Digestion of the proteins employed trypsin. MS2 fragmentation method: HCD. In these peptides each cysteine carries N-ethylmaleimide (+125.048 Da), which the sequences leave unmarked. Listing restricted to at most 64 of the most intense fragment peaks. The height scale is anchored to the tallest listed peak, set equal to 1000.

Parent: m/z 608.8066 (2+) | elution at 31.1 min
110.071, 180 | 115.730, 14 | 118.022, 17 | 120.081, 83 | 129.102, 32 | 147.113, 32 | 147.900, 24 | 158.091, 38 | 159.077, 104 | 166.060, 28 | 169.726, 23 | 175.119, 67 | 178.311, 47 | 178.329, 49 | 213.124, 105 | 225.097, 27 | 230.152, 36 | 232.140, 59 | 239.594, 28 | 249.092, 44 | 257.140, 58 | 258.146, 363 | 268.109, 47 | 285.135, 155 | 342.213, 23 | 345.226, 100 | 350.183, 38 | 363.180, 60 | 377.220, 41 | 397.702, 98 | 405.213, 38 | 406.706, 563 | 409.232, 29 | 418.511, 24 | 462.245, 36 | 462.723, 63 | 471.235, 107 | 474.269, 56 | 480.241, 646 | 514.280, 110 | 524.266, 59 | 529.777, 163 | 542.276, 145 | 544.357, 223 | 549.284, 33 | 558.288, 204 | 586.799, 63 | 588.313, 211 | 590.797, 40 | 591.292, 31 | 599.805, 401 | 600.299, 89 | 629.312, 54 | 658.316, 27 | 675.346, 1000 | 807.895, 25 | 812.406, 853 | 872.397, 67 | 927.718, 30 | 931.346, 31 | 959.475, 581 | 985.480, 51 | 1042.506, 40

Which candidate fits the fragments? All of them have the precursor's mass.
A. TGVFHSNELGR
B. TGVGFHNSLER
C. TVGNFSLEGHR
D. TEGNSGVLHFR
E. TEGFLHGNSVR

A, that is, TGVFHSNELGR. Tally of matched b and y ions: 20 for A, 8 for B, 6 for C, 3 for D and 3 for E.

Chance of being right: 99%
Marked peaks: 110.071 imm. H, 120.081 imm. F, 158.091 y1-17, 159.077 b2, 175.119 y1, 225.097 int(HS), 230.152 a3, 232.140 y2, 257.140 int(FH-28), 258.146 b3, 285.135 int(FH), 345.226 y3, 377.220 a4, 397.702 y7-18(2+), 405.213 b4, 406.706 y7(2+), 471.235 y8-18(2+), 474.269 y4, 480.241 y8(2+), 514.280 a5, 524.266 b5-18, 529.777 y9(2+), 542.276 b5, 549.284 y10-18(2+), 558.288 y10(2+), 588.313 y5, 599.805 prec-18(2+), 600.299 prec-17(2+), 629.312 b6, 658.316 y6-17, 675.346 y6, 812.406 y7, 872.397 b8, 959.475 y8, 985.480 b9, 1042.506 b10